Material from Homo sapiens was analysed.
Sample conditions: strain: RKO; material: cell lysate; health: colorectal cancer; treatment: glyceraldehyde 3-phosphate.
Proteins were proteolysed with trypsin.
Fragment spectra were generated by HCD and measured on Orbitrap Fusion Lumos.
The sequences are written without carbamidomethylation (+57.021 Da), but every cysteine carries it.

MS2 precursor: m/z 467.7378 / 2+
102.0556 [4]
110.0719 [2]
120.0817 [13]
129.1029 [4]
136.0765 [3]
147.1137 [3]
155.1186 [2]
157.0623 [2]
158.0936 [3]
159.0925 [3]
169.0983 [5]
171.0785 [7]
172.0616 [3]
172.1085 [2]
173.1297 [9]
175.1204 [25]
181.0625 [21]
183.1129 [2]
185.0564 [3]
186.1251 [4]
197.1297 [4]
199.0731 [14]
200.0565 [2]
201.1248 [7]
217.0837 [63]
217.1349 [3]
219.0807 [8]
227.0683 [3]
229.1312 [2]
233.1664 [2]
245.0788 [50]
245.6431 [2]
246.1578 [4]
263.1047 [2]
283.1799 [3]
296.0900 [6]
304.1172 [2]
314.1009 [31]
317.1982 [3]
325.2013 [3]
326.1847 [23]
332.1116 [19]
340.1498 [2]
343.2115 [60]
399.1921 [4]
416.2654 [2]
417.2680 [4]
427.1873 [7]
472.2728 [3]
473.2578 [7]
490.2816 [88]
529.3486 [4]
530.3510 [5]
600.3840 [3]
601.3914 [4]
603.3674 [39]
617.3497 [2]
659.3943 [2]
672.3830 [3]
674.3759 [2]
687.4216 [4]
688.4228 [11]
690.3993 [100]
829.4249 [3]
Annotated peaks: 175.1204: y1; 246.1578: y2; 343.2115: y3; 490.2816: y4; 245.6431: y4²⁺; 603.3674: y5; 690.3993: y6; 245.0788: b2; 332.1116: b3; 158.0936: y1-NH3; 229.1312: y2-NH3; 325.2013: y3-H2O; 326.1847: y3-NH3; 472.2728: y4-H2O; 473.2578: y4-NH3; 672.3830: y6-H2O; 227.0683: b2-H2O; 314.1009: b3-H2O; 427.1873: b4-H2O; 217.0837: a2; 304.1172: a3; 169.0983: int PA; 173.1297: int SL-CO; 183.1129: int SL-H2O; 201.1248: int SL; 102.0556: E immonium; 120.0817: F immonium
Potential peptides: {"DESLFPAR": "99%"}
Formula: C41H63N11O14; Calculated monoisotopic mass: 933.4556 Da; Precursor mass error: +5.8 ppm; Share of listed intensity explained: 79%; Bond coverage: 6 of 7; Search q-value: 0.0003; Organism: Homo sapiens; Residues whose order the peaks leave open: D1-E2